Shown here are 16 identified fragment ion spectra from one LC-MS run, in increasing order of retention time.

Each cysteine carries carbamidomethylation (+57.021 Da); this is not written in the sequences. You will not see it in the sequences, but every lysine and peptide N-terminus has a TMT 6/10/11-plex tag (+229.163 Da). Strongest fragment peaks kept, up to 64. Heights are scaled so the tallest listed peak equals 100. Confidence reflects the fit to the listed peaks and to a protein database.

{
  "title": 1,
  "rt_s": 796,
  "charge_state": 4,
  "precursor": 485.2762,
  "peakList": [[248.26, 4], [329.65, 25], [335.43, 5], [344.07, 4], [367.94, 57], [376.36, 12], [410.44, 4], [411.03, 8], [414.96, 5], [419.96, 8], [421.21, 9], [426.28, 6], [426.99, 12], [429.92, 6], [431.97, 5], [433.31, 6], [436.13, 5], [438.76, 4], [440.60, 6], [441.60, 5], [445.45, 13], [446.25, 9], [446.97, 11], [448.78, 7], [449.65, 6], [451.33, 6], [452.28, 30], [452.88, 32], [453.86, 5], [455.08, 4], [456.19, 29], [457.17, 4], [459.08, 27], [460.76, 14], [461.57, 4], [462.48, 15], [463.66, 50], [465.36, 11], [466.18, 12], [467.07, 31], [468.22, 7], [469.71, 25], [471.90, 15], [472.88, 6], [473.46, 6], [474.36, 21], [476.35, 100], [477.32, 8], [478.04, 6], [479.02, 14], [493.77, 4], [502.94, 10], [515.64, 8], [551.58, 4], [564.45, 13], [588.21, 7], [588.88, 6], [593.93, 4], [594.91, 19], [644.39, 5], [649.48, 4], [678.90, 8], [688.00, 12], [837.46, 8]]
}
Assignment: RKQDDEGSTSK
How sure: 98%
Mods: only the fixed ones | Measured neutral mass: 1937.076 Da
Interpreted peaks: 367.94 is b_5^3+; 376.36 is y_1; 445.45 is y_2-H2O; 463.66 is y_2; 551.58 is b_5^2+; 564.45 is y_3; 644.39 is b_7^2+; 678.90 is b_8-H2O^2+; 688.00 is b_8^2+; 837.46 is y_6

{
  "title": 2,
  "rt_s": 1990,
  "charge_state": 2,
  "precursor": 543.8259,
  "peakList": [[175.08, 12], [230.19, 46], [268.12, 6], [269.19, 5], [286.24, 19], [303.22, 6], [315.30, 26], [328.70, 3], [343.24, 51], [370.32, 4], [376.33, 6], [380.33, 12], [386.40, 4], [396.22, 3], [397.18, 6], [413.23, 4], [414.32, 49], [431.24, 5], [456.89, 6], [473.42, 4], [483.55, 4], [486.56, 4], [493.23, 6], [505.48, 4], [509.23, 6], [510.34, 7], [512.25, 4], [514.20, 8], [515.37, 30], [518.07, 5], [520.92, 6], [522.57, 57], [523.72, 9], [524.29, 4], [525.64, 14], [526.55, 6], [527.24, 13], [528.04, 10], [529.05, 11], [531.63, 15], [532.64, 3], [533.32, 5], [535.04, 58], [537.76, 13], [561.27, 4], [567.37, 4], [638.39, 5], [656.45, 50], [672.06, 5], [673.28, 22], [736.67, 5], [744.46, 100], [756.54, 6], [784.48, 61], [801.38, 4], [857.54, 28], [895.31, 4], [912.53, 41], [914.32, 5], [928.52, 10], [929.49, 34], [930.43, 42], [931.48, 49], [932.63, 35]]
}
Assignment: IAELQQR
How sure: 95%
Mods: only the fixed ones | Measured neutral mass: 1085.637 Da
Interpreted peaks: 175.08 is y_1; 286.24 is y_2-NH3; 303.22 is y_2; 315.30 is a_1; 343.24 is b_1; 386.40 is a_2; 396.22 is b_2-H2O; 413.23 is y_3-H2O; 414.32 is b_2; 431.24 is y_3; 515.37 is a_3; 527.24 is y_4-NH3; 535.04 is parent-H2O^2+; 638.39 is b_4-H2O; 656.45 is b_4; 673.28 is y_5; 744.46 is y_6; 784.48 is b_5; 912.53 is b_6

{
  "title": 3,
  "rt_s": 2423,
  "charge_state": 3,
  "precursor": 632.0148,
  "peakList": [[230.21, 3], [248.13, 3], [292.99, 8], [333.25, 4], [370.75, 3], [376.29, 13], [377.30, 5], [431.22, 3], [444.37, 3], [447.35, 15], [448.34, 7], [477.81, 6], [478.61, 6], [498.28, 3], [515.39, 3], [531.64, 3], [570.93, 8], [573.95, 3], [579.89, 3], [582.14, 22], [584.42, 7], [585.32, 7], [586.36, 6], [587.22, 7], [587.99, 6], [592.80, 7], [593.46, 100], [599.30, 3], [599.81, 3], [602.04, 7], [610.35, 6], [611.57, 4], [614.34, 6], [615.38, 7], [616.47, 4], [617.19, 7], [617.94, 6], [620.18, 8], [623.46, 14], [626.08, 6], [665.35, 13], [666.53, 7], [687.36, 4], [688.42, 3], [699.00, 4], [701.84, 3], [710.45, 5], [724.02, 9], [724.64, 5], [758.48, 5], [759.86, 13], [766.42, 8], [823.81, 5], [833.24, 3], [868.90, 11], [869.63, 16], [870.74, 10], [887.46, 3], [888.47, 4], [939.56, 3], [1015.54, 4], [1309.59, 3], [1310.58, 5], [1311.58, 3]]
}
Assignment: GLSVTAEQITPHGAGAR
How sure: 90%
Mods: only the fixed ones | Measured neutral mass: 1893.023 Da
Interpreted peaks: 615.38 is b_10^2+; 665.35 is y_7; 666.53 is y_7 M+1; 687.36 is b_5; 758.48 is b_6; 766.42 is y_8; 869.63 is b_7-H2O; 870.74 is b_7-H2O M+1; 887.46 is b_7; 1015.54 is b_8

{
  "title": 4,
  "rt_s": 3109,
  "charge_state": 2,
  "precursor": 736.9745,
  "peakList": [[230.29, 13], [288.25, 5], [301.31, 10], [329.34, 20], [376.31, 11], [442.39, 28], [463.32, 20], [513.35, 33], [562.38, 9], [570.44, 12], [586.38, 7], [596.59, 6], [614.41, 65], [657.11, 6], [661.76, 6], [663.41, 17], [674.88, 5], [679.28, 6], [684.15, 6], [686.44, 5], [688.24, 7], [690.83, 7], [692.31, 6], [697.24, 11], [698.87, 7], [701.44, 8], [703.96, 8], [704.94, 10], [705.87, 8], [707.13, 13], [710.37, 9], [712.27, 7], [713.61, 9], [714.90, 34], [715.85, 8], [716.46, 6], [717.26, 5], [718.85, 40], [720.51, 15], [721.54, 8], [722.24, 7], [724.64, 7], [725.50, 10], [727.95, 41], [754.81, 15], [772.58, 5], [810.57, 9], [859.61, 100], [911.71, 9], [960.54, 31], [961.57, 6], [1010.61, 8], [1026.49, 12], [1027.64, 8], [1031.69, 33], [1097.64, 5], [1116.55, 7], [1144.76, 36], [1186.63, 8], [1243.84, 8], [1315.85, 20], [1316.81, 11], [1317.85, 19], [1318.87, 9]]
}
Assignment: VLATPVTVSK
How sure: 99%
Mods: only the fixed ones | Measured neutral mass: 1471.934 Da
Interpreted peaks: 301.31 is a_1; 329.34 is b_1; 376.31 is y_1; 442.39 is b_2; 463.32 is y_2; 513.35 is b_3; 562.38 is y_3; 586.38 is a_4; 614.41 is b_4; 663.41 is y_4; 727.95 is parent-H2O^2+; 810.57 is b_6; 859.61 is y_6; 911.71 is b_7; 960.54 is y_7; 961.57 is y_7 M+1; 1010.61 is b_8; 1031.69 is y_8; 1097.64 is b_9; 1144.76 is y_9

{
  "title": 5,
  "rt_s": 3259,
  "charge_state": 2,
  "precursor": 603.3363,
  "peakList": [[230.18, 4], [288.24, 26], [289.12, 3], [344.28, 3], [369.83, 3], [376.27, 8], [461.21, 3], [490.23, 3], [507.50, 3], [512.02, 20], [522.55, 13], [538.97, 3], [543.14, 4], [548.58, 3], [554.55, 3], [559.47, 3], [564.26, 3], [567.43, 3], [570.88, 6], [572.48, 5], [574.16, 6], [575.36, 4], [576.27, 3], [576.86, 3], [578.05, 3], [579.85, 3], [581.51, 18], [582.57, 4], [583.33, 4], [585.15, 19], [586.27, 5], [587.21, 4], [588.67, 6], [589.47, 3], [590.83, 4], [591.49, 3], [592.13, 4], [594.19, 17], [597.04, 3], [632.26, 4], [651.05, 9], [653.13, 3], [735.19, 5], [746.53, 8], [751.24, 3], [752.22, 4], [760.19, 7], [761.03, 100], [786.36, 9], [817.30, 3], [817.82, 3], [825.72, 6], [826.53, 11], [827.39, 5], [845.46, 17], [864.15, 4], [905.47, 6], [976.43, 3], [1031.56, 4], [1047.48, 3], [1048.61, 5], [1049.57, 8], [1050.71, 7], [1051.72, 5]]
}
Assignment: ACLTAVWR
How sure: 90%
Mods: only the fixed ones | Measured neutral mass: 1204.658 Da
Interpreted peaks: 461.21 is b_2; 594.19 is parent-H2O^2+; 632.26 is y_5; 746.53 is b_5; 845.46 is b_6; 905.47 is y_7; 1031.56 is b_7

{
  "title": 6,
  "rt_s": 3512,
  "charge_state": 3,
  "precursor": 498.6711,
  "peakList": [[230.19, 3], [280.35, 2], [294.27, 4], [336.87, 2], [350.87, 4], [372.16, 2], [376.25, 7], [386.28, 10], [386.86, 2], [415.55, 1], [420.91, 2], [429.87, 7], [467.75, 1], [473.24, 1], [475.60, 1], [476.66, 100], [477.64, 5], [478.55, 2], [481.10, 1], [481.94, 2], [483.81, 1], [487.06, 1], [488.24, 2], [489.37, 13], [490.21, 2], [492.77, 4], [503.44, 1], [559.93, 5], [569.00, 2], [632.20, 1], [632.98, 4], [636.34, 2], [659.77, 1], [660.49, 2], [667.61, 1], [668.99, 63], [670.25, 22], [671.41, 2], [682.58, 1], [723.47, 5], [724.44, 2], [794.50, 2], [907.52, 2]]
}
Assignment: KLASFLK
How sure: 99%
Mods: only the fixed ones | Measured neutral mass: 1492.991 Da
Interpreted peaks: 294.27 is b_1^2+; 350.87 is b_2^2+; 376.25 is y_1; 386.28 is b_3^2+; 420.91 is b_4-H2O^2+; 429.87 is b_4^2+; 489.37 is y_2; 490.21 is y_2 M+1; 492.77 is parent-H2O^3+; 559.93 is b_6^2+; 636.34 is y_3; 723.47 is y_4; 724.44 is y_4 M+1; 794.50 is y_5; 907.52 is y_6

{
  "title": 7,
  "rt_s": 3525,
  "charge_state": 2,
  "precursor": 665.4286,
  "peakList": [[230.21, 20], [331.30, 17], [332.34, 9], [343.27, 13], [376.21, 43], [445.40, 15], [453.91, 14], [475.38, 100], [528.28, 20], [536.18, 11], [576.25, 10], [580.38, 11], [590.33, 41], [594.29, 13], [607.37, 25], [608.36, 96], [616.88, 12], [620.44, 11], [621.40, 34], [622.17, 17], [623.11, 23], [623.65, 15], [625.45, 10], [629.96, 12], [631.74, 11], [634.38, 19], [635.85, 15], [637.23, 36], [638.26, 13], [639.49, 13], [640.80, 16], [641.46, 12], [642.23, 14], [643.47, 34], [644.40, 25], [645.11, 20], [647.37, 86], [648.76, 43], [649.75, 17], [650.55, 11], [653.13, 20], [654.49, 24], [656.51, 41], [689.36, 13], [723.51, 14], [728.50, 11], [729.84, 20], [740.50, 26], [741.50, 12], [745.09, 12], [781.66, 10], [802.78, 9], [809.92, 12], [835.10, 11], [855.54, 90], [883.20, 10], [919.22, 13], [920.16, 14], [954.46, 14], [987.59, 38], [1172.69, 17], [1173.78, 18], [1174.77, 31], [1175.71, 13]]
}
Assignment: IGQLVDVK
How sure: 99%
Mods: only the fixed ones | Measured neutral mass: 1328.843 Da
Interpreted peaks: 343.27 is b_1; 376.21 is y_1; 475.38 is y_2; 528.28 is b_3; 590.33 is y_3; 641.46 is b_4; 656.51 is parent-H2O^2+; 689.36 is y_4; 723.51 is b_5-NH3; 740.50 is b_5; 741.50 is b_5 M+1; 855.54 is b_6; 954.46 is b_7; 987.59 is y_7

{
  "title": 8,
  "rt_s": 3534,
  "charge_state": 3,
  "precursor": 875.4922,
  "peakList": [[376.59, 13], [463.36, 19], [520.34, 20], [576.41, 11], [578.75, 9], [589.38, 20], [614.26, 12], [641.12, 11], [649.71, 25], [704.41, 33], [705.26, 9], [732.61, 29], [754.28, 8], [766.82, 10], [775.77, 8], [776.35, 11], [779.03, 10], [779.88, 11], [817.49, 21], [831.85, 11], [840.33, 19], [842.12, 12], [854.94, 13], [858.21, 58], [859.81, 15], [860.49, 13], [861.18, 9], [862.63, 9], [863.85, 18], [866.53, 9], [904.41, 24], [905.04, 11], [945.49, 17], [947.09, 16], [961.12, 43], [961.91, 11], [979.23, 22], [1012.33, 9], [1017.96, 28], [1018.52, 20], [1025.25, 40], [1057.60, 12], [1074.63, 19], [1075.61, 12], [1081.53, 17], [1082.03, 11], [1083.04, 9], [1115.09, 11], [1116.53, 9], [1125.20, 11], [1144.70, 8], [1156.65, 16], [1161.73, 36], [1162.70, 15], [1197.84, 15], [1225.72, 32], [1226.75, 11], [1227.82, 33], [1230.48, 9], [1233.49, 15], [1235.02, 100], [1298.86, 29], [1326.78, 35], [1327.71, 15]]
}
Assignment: IEELNTQVAVHSEQIQISK
How sure: 99%
Mods: only the fixed ones | Measured neutral mass: 2623.455 Da
Interpreted peaks: 463.36 is y_2; 576.41 is y_3; 704.41 is y_4; 705.26 is y_4 M+1; 732.61 is b_11^2+; 817.49 is y_5; 904.41 is b_14^2+; 945.49 is y_6; 961.12 is b_15^2+; 1025.25 is b_16^2+; 1057.60 is b_7; 1074.63 is y_7; 1075.61 is y_7 M+1; 1081.53 is b_17^2+; 1125.20 is b_18^2+; 1144.70 is y_8-NH3; 1156.65 is b_8; 1161.73 is y_8; 1162.70 is y_8 M+1; 1227.82 is b_9; 1298.86 is y_9; 1326.78 is b_10; 1327.71 is b_10 M+1

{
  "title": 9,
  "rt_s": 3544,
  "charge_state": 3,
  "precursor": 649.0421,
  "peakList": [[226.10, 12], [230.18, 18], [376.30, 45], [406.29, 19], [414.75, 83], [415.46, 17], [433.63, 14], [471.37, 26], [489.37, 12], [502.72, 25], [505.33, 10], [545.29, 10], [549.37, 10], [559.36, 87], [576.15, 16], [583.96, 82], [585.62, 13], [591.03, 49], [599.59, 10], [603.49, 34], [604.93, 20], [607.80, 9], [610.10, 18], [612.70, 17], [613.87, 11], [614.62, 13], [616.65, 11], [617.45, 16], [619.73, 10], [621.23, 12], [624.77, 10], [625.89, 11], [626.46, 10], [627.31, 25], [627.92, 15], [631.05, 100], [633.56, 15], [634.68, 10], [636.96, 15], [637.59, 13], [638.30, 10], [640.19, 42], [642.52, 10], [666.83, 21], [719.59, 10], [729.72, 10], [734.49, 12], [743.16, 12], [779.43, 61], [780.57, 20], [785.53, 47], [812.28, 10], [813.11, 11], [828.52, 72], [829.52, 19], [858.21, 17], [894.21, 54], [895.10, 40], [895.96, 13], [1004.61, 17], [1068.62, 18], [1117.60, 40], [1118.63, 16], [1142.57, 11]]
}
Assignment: YSAEVPQLPQNLK
How sure: 99%
Mods: only the fixed ones | Measured neutral mass: 1944.104 Da
Interpreted peaks: 376.30 is y_1; 414.75 is y_5^2+; 471.37 is y_6^2+ or y_2-H2O; 489.37 is y_2; 502.72 is b_7^2+; 559.36 is b_8^2+; 583.96 is y_8^2+; 603.49 is y_3; 607.80 is b_9^2+; 633.56 is y_9^2+; 779.43 is b_5; 780.57 is b_5 M+1; 785.53 is b_12^2+; 828.52 is y_5; 829.52 is y_5 M+1; 1004.61 is b_7; 1117.60 is b_8; 1118.63 is b_8 M+1

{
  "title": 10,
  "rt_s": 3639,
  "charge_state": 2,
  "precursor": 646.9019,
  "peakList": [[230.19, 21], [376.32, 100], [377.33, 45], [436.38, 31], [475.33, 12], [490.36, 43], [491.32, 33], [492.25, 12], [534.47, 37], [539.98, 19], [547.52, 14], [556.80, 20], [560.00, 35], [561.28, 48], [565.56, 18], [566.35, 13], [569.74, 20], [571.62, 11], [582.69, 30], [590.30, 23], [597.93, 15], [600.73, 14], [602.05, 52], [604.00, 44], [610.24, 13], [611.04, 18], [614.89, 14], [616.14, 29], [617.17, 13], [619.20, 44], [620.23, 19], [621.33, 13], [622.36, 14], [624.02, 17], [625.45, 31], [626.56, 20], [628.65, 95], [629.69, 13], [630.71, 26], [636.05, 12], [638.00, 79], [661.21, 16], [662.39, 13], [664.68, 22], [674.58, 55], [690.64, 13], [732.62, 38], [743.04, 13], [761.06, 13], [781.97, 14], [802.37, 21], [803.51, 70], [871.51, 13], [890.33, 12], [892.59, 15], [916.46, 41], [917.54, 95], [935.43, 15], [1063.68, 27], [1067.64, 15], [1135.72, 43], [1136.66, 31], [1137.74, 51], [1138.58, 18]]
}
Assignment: FLALQDK
How sure: 99%
Mods: only the fixed ones | Measured neutral mass: 1291.789 Da
Interpreted peaks: 376.32 is y_1; 490.36 is b_2; 561.28 is b_3; 619.20 is y_3; 620.23 is y_3 M+1; 638.00 is parent-H2O^2+; 674.58 is b_4; 732.62 is y_4; 802.37 is b_5; 803.51 is y_5; 916.46 is y_6; 917.54 is b_6

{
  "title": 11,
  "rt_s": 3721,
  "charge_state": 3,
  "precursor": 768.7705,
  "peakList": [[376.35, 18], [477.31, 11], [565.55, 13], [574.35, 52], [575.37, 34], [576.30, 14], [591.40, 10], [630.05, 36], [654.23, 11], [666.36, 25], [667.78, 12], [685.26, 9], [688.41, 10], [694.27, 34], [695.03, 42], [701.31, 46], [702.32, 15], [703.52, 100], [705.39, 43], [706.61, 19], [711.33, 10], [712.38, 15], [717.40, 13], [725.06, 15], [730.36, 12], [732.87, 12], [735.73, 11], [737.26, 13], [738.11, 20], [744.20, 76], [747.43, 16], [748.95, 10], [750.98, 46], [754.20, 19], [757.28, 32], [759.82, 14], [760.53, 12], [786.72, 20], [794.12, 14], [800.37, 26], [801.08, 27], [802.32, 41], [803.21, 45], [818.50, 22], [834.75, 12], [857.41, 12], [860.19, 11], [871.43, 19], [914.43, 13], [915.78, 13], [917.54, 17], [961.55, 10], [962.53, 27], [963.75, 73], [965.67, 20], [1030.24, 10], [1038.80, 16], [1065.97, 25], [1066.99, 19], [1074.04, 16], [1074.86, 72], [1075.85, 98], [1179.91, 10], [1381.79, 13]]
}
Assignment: NIEDKAEEVINNTK
How sure: 99%
Mods: only the fixed ones | Measured neutral mass: 2303.290 Da
Interpreted peaks: 376.35 is y_1; 477.31 is y_2; 565.55 is b_6^2+; 591.40 is y_3; 630.05 is b_7^2+; 688.41 is y_4-NH3; 694.27 is b_8^2+; 701.31 is b_4; 702.32 is b_4 M+1; 705.39 is y_4; 744.20 is b_9^2+; 800.37 is b_10^2+ or y_5-H2O; 802.32 is y_10^2+; 818.50 is y_5; 857.41 is b_11^2+; 860.19 is y_11^2+; 914.43 is b_12^2+; 917.54 is y_6

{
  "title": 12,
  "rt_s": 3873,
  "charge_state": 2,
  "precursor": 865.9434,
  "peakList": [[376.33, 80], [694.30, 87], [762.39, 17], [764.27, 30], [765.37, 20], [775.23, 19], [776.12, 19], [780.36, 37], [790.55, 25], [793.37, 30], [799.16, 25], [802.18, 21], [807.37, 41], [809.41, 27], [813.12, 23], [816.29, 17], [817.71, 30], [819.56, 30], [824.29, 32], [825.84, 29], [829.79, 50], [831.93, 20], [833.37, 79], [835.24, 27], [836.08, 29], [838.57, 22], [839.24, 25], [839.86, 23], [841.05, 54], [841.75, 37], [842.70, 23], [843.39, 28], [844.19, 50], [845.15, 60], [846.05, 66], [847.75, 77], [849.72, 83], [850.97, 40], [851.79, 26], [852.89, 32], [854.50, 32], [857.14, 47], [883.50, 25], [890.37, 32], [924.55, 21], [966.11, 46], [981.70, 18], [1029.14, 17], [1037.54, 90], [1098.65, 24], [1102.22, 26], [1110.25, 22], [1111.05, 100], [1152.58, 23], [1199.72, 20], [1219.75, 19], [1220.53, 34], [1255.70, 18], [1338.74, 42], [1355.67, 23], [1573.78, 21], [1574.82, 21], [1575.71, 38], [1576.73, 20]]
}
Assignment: YWDLMNSSEK
How sure: 99%
Mods: only the fixed ones | Measured neutral mass: 1729.872 Da
Interpreted peaks: 376.33 is y_1; 694.30 is b_3; 793.37 is y_5; 807.37 is b_4; 857.14 is parent-H2O^2+; 924.55 is y_6; 1037.54 is y_7; 1152.58 is y_8; 1338.74 is y_9; 1355.67 is b_9

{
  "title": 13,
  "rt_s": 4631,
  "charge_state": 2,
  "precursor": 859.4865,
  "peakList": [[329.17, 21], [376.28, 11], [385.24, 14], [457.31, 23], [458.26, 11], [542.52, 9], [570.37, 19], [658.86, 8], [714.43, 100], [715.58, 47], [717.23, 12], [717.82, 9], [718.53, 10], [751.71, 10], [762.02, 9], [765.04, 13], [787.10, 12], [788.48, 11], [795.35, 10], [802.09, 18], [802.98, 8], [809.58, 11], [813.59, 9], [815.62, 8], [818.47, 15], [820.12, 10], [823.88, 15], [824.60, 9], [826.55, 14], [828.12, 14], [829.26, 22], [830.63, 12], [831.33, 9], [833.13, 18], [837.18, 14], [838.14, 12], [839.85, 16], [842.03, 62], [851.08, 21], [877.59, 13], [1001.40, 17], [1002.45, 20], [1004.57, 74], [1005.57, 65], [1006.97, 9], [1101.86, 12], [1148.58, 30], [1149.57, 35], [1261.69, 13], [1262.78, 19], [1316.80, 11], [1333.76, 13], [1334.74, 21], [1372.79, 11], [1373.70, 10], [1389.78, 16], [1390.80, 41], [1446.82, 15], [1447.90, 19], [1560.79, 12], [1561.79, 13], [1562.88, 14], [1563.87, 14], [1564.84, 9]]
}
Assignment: VQIFTADLSEIPR
How sure: 99%
Mods: only the fixed ones | Measured neutral mass: 1716.958 Da
Interpreted peaks: 329.17 is b_1; 385.24 is y_3; 457.31 is b_2; 542.52 is a_3; 570.37 is b_3; 714.43 is y_6; 715.58 is y_6 M+1; 818.47 is b_5; 1001.40 is y_9; 1004.57 is b_7; 1148.58 is y_10; 1261.69 is y_11; 1333.76 is b_10; 1389.78 is y_12; 1446.82 is b_11

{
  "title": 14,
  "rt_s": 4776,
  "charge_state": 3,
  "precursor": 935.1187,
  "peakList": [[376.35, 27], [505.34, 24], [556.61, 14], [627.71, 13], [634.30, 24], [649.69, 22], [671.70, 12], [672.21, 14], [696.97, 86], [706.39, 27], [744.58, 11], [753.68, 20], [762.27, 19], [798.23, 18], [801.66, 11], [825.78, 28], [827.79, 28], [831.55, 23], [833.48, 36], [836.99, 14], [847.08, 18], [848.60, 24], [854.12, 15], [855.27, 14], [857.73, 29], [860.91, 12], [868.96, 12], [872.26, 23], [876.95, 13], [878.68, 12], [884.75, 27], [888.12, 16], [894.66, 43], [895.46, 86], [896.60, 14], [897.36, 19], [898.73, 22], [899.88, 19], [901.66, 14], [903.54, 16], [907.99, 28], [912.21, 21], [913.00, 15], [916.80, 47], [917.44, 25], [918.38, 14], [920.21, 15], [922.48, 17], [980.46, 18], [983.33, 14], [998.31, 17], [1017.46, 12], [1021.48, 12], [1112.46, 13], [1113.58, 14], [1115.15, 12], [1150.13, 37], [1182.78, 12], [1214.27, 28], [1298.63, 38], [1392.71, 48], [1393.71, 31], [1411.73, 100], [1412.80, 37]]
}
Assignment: YAFNEEEGELPEWFAQEEK
How sure: 99%
Mods: only the fixed ones | Measured neutral mass: 2802.334 Da
Interpreted peaks: 376.35 is y_1; 505.34 is y_2; 634.30 is y_3; 696.97 is y_9^2+; 706.39 is b_10^2+; 753.68 is y_10^2+; 833.48 is y_5; 903.54 is b_13-H2O^2+; 980.46 is y_6; 1021.48 is b_15^2+; 1112.46 is b_7; 1150.13 is b_17^2+; 1298.63 is b_9; 1392.71 is y_9; 1393.71 is y_9 M+1; 1411.73 is b_10; 1412.80 is b_10 M+1

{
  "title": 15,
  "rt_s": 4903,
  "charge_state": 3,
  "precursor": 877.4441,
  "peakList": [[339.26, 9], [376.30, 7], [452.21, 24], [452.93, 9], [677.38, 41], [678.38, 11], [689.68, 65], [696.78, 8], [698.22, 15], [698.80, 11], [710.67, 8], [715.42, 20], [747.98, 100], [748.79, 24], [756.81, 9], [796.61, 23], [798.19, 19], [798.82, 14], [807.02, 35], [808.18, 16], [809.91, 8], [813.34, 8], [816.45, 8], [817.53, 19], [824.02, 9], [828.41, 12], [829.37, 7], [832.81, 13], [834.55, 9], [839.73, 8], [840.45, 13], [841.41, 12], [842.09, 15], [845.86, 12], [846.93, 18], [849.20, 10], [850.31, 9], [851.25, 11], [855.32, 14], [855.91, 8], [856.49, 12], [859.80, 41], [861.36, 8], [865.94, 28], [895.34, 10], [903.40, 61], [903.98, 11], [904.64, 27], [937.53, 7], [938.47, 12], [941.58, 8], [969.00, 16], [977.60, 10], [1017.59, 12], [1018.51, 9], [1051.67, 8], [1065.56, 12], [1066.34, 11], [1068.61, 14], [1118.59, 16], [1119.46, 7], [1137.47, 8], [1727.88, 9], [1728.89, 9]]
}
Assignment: LEWDGFFSTTVTNPEPM(ox)GK
How sure: 90%
Mods: oxidation on M17 | Measured neutral mass: 2629.310 Da
Interpreted peaks: 339.26 is y_4^2+; 376.30 is y_1; 452.21 is y_6^2+; 677.38 is y_4; 678.38 is y_4 M+1; 710.67 is y_11^2+; 747.98 is b_11-H2O^2+; 756.81 is b_11^2+; 807.02 is b_12^2+; 813.34 is b_5-NH3; 903.40 is y_6; 903.98 is b_14-H2O^2+; 977.60 is b_15^2+ or b_6; 1017.59 is y_7; 1018.51 is y_7 M+1; 1118.59 is y_8; 1119.46 is y_8 M+1; 1727.88 is b_13; 1728.89 is b_13 M+1

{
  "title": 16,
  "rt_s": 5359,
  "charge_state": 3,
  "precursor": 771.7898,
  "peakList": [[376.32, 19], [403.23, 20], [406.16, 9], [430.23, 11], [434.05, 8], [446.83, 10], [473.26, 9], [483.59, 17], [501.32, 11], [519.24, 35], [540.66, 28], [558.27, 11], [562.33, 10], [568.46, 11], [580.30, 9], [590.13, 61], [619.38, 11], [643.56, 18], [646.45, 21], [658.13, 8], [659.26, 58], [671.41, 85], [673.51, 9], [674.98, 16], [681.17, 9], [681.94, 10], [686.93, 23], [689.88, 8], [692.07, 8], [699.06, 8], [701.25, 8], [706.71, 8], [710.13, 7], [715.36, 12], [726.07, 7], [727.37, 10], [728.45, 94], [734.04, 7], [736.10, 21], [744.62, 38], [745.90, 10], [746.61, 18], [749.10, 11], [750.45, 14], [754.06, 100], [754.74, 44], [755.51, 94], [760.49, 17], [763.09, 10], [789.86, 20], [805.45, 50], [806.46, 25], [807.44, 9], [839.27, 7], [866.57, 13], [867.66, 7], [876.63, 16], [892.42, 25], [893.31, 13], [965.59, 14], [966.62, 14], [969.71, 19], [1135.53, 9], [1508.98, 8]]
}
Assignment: ALLLLLVGGVDQSPQGM(ox)K
How sure: 90%
Mods: oxidation on M17 | Measured neutral mass: 2312.348 Da
Interpreted peaks: 376.32 is y_1; 403.23 is y_5^2+; 434.05 is b_6^2+; 446.83 is y_6^2+; 540.66 is b_9^2+; 562.33 is y_3-H2O; 568.46 is y_8^2+; 580.30 is y_3; 590.13 is b_10^2+; 646.45 is y_10^2+; 674.98 is y_11^2+; 754.74 is b_13^2+; 805.45 is y_5; 806.46 is y_5 M+1; 866.57 is b_6; 892.42 is y_6; 893.31 is y_6 M+1; 965.59 is b_7; 969.71 is b_17^2+; 1135.53 is y_8; 1508.98 is b_13

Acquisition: The sample was obtained from Mus musculus. CAPTURE2.0 biotin pull-down eluates digested on S-Trap micro columns, TMTsixplex labelled and pooled; nanoLC on ACQUITY BEH C18 column coupled to Orbitrap Eclipse Tribrid, LC-MS/MS. Conditions of this sample: strain: embryonic stem cells; material: cells; extract: CAPTURE2.0 biotin pull-down (biotinylated dCas9 with MIR-targeting sgRNAs). Enzyme: trypsin. Instrument: Orbitrap Eclipse; fragmentation: CID. Fragments were measured at unit resolution, so match them within 0.5 m/z.